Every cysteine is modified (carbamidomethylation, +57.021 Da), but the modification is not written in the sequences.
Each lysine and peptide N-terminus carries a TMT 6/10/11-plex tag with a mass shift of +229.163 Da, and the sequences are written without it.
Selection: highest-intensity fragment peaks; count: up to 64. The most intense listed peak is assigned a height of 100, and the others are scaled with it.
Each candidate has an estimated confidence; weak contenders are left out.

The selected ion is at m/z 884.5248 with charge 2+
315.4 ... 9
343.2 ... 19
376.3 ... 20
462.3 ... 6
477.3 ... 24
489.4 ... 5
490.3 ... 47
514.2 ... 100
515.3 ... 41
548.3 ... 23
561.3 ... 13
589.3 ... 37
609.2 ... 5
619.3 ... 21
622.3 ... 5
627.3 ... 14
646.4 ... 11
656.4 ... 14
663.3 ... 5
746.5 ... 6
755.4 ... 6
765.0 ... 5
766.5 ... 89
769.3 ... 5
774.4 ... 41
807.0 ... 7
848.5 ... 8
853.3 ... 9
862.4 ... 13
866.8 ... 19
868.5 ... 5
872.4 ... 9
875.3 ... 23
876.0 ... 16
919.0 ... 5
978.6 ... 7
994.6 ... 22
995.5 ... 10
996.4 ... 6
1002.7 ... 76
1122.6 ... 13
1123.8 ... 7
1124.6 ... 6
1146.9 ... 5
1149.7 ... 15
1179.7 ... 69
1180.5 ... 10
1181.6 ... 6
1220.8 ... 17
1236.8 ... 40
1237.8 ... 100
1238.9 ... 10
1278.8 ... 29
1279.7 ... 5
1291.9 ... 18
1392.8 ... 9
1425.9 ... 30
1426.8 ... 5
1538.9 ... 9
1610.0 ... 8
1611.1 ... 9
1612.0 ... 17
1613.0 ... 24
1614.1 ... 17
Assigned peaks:
376.3	y1 +K
477.3	y2 +T
548.3	y3 +A
619.3	y4 +A
766.5	y5 +F
994.6	y7 +LD
1122.6	y8 +Q
1179.7	y9 +G
1278.8	y10 +V
1425.9	y11 +F
343.2	b1 +L
490.3	b2 +F
589.3	b3 +V
646.4	b4 +G
774.4	b5 +Q
1002.7	b7 +LD
1149.7	b8 +F
1220.8	b9 +A
1291.9	b10 +A
1392.8	b11 +T
315.4	a1
462.3	a2
561.3	a3
746.5	a5
875.3	precursor-18(2+)
995.5	y7 iso1
1123.8	y8 iso1
1279.7	y10 iso1
1426.8	y11 iso1
Sequence: LFVGQLDFAATK, very high
Precursor mass error: +0.8 ppm; Bonds covered: 10 of 11; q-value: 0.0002; Taxon: Paratrimastix pyriformis; Precursor neutral mass: 1767.035 Da

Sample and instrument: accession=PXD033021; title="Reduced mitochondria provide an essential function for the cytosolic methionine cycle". Sample species: Paratrimastix pyriformis. The digestion used trypsin. These are CID spectra acquired on Orbitrap Fusion. Fragment masses are of low resolution, good to about 0.5 m/z.